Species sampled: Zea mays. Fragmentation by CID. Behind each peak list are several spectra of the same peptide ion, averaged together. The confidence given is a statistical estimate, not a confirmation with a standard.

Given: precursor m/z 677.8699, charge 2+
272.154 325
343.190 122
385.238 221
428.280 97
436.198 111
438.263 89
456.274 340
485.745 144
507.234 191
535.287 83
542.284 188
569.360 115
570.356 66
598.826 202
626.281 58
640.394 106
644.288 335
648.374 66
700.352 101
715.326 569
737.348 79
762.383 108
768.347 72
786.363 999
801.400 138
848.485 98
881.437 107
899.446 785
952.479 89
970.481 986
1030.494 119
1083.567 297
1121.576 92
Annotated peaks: 436.198 = y4, 507.234 = y5, 644.288 = y6, 715.326 = y7, 786.363 = y8, 899.446 = y9, 970.481 = y10, 485.745 = y10++, 1083.567 = y11, 542.284 = y11++, 598.826 = y12++, 272.154 = b3, 385.238 = b4, 456.274 = b5, 569.360 = b6, 640.394 = b7, 848.485 = b9, 1121.576 = b12, 626.281 = y6-H2O, 768.347 = y8-H2O, 881.437 = y9-H2O, 952.479 = y10-H2O, 438.263 = b5-H2O, 428.280 = a5, 570.356 = b6 13C
Interpretation: SALLALAAHASDSK - 0.99
Molecular formula: C58H99N17O20
Calculated monoisotopic mass: 1353.7252 Da
Bonds covered: 10 of 13
Order not shown by the fragments: S1-A2, S11-D12, S13-K14